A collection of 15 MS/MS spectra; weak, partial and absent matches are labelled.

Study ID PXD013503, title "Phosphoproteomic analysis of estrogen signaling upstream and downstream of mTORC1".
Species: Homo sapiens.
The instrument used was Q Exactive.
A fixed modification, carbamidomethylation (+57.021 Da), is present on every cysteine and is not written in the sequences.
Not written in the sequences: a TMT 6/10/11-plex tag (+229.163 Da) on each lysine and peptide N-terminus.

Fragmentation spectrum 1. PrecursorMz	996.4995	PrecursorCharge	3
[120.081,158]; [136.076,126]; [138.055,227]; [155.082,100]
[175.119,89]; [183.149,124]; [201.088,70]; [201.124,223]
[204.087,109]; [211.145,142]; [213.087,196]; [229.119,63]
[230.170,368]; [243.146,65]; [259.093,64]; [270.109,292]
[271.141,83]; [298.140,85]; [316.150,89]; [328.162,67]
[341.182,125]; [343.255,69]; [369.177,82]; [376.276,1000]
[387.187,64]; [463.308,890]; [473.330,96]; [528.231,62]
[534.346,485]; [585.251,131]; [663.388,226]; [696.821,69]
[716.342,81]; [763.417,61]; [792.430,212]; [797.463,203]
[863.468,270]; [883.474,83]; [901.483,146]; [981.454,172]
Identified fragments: nothing assigned
Assignment: no peptide assigned

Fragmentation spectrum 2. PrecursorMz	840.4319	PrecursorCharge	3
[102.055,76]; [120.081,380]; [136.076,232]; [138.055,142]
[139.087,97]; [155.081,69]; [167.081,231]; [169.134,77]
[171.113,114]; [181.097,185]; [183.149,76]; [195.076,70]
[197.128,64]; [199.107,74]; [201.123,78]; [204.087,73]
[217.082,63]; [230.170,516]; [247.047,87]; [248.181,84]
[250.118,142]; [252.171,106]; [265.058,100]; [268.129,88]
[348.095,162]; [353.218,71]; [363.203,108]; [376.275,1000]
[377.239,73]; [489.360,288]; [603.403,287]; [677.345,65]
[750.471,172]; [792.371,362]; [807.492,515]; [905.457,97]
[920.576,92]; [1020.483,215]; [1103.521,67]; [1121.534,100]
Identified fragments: 102.06 imm(E), 120.08 imm(F), 171.11 int(LG), 181.10 int(PT-H2O), 199.11 int(PT), 217.08 int(DT), 230.17 cleaved tag, 247.05 int(S[+79.9663]P-H2O), 265.06 int(S[+79.9663]P), 376.28 y1, 377.24 b1, 489.36 y2, 603.40 y3, 677.35 b4, 750.47 y4, 792.37 b5, 807.49 y5, 905.46 b6, 920.58 y6, 1020.48 b7, 1103.52 b8-H2O, 1121.53 b8
Assignment: FNGEDIDTIS[+79.9663]PTLGFNIK (very likely); else FNGEDIDTISPT[+79.9663]LGFNIK (long shot)

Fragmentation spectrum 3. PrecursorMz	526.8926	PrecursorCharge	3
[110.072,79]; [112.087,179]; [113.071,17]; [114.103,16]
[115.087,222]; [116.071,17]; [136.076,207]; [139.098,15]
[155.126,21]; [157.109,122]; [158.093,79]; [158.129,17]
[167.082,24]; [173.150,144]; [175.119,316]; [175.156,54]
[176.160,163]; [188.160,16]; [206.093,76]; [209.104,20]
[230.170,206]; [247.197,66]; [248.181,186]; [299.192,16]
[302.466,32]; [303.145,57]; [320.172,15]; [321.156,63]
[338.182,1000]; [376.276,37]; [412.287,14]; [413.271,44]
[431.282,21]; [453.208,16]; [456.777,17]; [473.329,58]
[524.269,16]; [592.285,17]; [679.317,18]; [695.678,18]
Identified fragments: nothing assigned
Assignment: none found

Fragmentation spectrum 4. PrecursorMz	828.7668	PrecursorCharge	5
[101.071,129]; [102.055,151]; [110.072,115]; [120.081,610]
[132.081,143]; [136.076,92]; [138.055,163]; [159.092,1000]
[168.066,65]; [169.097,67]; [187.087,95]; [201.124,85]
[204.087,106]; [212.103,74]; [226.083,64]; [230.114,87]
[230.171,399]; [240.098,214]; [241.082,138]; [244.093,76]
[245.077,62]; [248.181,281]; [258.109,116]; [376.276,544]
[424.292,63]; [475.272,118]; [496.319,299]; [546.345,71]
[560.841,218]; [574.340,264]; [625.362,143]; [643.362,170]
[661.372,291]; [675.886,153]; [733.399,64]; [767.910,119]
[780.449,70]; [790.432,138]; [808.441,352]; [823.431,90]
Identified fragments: nothing assigned
Assignment: unassigned

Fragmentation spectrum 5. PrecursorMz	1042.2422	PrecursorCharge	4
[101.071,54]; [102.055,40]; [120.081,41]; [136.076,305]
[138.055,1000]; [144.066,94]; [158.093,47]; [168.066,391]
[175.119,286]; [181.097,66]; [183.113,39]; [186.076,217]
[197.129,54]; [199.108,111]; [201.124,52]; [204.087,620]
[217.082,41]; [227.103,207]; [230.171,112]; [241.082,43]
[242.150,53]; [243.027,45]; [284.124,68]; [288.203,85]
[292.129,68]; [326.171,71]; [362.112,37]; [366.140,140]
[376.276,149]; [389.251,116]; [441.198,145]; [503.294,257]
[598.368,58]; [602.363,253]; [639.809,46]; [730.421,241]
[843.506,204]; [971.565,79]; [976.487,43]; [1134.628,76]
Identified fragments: nothing assigned
Assignment: unknown

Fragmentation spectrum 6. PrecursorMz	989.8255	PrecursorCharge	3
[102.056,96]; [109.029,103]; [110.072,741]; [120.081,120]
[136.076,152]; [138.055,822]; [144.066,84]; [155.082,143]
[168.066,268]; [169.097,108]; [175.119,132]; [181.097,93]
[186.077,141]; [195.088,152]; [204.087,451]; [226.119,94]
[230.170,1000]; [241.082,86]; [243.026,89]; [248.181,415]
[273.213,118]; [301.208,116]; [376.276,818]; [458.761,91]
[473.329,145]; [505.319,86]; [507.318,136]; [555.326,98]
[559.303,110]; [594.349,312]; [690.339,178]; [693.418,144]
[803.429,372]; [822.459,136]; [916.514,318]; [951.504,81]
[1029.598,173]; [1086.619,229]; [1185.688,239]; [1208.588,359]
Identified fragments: nothing assigned
Assignment: no confident match

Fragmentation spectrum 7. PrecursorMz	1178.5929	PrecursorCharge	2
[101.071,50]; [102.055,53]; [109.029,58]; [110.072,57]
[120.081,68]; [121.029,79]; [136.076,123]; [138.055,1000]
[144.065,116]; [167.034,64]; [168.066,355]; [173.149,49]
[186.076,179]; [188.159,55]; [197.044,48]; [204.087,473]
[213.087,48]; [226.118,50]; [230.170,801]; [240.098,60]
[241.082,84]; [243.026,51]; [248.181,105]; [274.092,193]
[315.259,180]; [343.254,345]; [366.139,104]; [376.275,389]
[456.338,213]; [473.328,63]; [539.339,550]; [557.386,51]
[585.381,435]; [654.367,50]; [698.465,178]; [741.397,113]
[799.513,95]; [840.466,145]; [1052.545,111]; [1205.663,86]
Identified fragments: nothing assigned
Assignment: no reliable match

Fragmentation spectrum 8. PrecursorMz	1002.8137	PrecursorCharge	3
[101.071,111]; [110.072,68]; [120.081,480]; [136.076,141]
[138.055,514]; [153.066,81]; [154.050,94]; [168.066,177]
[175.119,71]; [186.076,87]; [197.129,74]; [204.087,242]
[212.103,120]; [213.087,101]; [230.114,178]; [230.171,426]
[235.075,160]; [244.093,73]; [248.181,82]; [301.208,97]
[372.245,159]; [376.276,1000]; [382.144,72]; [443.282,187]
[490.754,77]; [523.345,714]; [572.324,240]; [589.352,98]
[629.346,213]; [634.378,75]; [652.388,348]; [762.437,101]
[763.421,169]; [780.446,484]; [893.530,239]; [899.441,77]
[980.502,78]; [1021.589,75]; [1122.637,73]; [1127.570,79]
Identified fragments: nothing assigned
Assignment: no reliable match

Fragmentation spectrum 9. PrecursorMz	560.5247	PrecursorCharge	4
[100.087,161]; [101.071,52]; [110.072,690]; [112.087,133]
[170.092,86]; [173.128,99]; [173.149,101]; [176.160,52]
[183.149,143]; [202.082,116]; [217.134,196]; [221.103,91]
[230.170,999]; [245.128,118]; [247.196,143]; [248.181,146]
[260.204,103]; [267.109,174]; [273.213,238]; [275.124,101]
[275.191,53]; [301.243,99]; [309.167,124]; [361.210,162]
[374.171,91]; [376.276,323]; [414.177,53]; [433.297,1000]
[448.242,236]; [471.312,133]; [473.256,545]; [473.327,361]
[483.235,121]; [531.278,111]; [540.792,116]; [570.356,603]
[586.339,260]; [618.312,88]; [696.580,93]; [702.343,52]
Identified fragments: nothing assigned
Assignment: unidentified

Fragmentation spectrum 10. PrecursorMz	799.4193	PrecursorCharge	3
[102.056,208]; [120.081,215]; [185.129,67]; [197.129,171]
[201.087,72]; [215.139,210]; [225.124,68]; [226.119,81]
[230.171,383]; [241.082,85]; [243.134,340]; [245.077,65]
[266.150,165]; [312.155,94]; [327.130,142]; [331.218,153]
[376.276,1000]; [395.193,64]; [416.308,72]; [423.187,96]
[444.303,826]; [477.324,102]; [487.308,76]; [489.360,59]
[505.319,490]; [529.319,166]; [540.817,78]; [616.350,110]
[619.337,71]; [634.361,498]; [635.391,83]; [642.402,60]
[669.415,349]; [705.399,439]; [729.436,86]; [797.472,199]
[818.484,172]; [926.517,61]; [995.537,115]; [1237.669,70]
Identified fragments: 102.06 imm(E), 185.13 int(LA), 201.09 int(AE), 215.14 int(LE-CO), 225.12 int(LE-H2O), 226.12 int(PQ), 230.17 cleaved tag, 243.13 int(LE), 331.22 b1, 376.28 y1, 416.31 a2, 444.30 b2, 487.31 y2-H2O, 505.32 y2, 616.35 y3-H2O, 634.36 y3, 669.42 b4, 705.40 y4, 797.47 b5, 818.48 y5, 926.52 b6, 995.54 b7-H3PO4, 1237.67 b9-H3PO4
Assignment: TLPQQES[+79.9663]LEIELAEEK as its M+1 isotope (near certain)

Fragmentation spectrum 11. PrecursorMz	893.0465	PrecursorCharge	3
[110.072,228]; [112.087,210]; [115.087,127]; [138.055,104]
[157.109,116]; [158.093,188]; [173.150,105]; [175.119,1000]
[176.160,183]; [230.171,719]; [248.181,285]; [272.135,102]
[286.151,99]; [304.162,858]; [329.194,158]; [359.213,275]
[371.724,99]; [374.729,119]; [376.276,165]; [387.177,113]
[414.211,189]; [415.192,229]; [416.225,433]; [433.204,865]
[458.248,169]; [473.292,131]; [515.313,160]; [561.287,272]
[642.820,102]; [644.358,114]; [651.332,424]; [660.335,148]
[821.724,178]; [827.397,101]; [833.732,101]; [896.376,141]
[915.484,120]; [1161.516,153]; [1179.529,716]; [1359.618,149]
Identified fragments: nothing assigned
Assignment: no peptide assigned

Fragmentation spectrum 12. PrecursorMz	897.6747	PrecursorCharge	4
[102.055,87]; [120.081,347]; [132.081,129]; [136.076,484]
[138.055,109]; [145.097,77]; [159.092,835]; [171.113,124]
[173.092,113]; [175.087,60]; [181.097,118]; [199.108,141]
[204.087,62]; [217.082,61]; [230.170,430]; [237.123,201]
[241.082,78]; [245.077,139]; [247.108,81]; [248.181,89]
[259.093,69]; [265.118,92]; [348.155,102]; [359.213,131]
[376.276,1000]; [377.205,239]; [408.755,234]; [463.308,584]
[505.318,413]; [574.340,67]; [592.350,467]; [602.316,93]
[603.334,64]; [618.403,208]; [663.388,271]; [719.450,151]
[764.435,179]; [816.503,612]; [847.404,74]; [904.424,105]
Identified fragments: nothing assigned
Assignment: unassigned

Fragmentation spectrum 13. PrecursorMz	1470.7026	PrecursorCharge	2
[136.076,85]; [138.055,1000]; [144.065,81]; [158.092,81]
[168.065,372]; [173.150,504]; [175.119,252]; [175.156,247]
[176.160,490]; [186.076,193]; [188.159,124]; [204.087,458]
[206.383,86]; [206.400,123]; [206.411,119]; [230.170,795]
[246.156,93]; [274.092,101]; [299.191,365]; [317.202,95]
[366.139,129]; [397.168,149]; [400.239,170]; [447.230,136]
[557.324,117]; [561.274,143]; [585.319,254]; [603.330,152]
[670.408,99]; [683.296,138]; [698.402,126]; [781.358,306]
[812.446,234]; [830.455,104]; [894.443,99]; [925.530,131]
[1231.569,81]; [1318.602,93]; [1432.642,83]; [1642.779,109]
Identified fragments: 136.08 imm(Y), 158.09 y1-NH3, 175.12 y1, 230.17 cleaved tag, 246.16 y2, 397.17 b1, 400.24 b2-H3PO4, 447.23 y4, 561.27 y5, 585.32 b4-H3PO4, 683.30 b4, 698.40 b5-H3PO4, 781.36 y7, 812.45 b6-H3PO4, 894.44 y8, 925.53 b7-H3PO4, 1231.57 y11, 1318.60 y12, 1432.64 y13, 1642.78 y15
Assignment: S[+79.9663]TGQLNLSTSPINSSSYLGYNSNAR (very likely); else ST[+79.9663]GQLNLSTSPINSSSYLGYNSNAR (long shot)

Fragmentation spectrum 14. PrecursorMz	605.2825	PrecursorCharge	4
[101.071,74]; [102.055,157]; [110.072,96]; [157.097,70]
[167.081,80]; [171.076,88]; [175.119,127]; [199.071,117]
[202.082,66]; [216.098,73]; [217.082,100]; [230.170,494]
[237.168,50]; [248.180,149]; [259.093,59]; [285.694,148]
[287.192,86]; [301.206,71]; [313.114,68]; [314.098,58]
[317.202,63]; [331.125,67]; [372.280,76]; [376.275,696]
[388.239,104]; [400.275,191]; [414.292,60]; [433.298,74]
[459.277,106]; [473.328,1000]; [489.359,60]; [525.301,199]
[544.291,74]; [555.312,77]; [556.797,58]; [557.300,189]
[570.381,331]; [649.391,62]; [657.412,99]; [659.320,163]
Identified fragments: nothing assigned
Assignment: not identified

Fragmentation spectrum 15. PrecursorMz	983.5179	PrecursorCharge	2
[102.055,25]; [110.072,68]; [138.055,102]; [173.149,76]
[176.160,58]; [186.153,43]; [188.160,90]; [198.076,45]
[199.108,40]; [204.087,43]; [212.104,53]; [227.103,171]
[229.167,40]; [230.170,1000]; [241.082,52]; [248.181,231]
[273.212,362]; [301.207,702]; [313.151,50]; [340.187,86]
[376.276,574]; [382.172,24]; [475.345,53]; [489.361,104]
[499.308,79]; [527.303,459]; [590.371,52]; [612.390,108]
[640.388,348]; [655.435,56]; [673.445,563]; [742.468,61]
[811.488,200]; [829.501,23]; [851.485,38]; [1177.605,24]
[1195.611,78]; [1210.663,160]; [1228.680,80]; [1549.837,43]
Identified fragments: 102.06 imm(E), 199.11 int(PE-CO), 212.10 int(PN), 227.10 int(PE), 230.17 cleaved tag, 273.21 a1, 301.21 b1, 313.15 int(PNT), 340.19 int(PEL), 376.28 y1, 489.36 y2, 499.31 a3, 527.30 b3, 612.39 a4, 640.39 b4, 655.44 y4-H2O, 673.45 y4, 742.47 y5-H3PO4, 829.50 y6-H3PO4, 851.49 b6, 1195.61 b10-H3PO4, 1228.68 y10-H3PO4
Assignment: APELPNTSSS[+79.9663]PSLK (very likely)